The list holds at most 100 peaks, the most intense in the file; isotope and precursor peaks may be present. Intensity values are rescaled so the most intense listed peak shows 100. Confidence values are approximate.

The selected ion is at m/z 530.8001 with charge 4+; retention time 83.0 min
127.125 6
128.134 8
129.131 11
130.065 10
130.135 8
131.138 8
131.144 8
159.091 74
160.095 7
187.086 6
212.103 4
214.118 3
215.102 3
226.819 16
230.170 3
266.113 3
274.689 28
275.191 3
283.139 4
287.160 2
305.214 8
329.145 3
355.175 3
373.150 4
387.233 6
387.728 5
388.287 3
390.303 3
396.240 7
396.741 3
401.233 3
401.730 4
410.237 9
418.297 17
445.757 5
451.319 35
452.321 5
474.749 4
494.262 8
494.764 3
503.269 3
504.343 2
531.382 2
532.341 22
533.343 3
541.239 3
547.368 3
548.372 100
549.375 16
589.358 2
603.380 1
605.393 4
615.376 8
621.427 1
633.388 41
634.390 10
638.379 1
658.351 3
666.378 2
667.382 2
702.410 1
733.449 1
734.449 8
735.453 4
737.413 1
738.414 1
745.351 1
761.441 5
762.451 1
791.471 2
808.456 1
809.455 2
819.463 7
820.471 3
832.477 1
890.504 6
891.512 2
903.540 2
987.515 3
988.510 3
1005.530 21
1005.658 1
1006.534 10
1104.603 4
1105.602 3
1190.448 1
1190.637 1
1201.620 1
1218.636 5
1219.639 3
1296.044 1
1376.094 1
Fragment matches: 451.319 y(1) +K[TMTpro]; 548.372 y(2) +P; 274.689 y(2) 2+; 734.449 y(3) +W; 418.297 b(1) +[TMTpro]-I; 633.388 b(3) +NT; 819.463 b(4) +W; 890.504 b(5) +A; 1005.530 b(6) +D; 1104.603 b(7) +V; 1218.636 b(8) +N; 615.376 b(3)-H2O; 987.515 b(6)-H2O; 1201.620 b(8)-NH3; 390.303 a(1); 504.343 a(2); 605.393 a(3); 791.471 a(4); 212.103 internal NP; 214.118 internal VN; 215.102 internal DV; 283.139 internal NPA; 329.145 internal DVN; 355.175 internal PAW; 373.150 internal WAD; 159.091 imm W; 305.214 whole tag; 127.125 reporter; 128.134 reporter; 129.131 reporter; 130.135 reporter; 131.138 reporter; 131.144 reporter; 160.095 imm W isotope; 275.191 y(2) 2+ isotope; 452.321 y(1) isotope; 549.375 y(2) isotope; 634.390 b(3) isotope; 735.453 y(3) isotope; 820.471 b(4) isotope; 891.512 b(5) isotope; 988.510 b(6)-H2O isotope; 1006.534 b(6) isotope; 1105.602 b(7) isotope; 1219.639 b(8) isotope
Likeliest peptide: [TMTpro]-INTWADVNPAWPK[TMTpro]
P(correct): 99%
Alternatives: none close
Calculated monoisotopic mass: 2119.1712 Da; Matched intensity: 75%; Protein: Phosphate-binding protein (pstS, Q6MMH3); Location: 138-150; Measured neutral mass: 2119.171 Da; Stretches of unproven order: N2-T3, P9-A10

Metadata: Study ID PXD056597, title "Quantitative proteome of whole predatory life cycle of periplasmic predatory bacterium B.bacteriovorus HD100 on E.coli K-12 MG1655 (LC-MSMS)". The sample under study is from Bdellovibrio bacteriovorus HD100. Recorded for this sample: strain: HD100 and K-12 MG1655; material: cell pellet; genotype: wild type; medium: Ca/HEPES buffer. The peptides result from digestion with trypsin. These spectra were measured on Orbitrap Fusion Lumos.